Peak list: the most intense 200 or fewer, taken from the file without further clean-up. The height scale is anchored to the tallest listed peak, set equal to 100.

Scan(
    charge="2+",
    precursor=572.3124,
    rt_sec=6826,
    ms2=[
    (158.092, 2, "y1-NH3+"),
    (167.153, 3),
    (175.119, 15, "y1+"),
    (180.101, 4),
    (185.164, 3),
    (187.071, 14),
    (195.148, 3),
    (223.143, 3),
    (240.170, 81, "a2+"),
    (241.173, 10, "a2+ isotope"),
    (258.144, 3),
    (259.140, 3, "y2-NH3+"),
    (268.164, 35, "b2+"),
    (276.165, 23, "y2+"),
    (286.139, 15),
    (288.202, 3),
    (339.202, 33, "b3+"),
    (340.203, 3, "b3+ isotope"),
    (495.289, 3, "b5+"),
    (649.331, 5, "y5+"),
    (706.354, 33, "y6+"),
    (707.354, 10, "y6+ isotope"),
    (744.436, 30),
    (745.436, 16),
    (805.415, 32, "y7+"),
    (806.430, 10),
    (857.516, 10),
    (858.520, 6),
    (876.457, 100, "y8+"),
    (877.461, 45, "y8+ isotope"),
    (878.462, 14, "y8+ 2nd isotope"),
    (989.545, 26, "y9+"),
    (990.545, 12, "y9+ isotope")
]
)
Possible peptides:
- (+57.02)-PIAVGMIETR, probability 85%
- none of these, probability 15%
Mods: carbamidomethylation on the N-terminus; Chemical formula: C49H86N14O15S; Calculated monoisotopic mass: 1142.6118 Da; Error: -1.3 ppm; Matched intensity: 80%; Bonds covered: 7 of 9; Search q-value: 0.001; Measured neutral mass: 1142.610 Da; Order taken from the database: M6-E8

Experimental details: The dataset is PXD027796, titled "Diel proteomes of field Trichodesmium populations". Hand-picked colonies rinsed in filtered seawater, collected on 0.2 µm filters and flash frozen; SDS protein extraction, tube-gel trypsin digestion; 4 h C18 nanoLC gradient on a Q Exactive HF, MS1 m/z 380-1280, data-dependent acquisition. The sample: organism: Trichodesmium; material: colonies of mixed morphology; setting: open ocean surface, subtropical Atlantic; extract: SDS protein extract, tryptic digest. Digestion was done with trypsin. For these measurements the instrument was Q Exactive HF.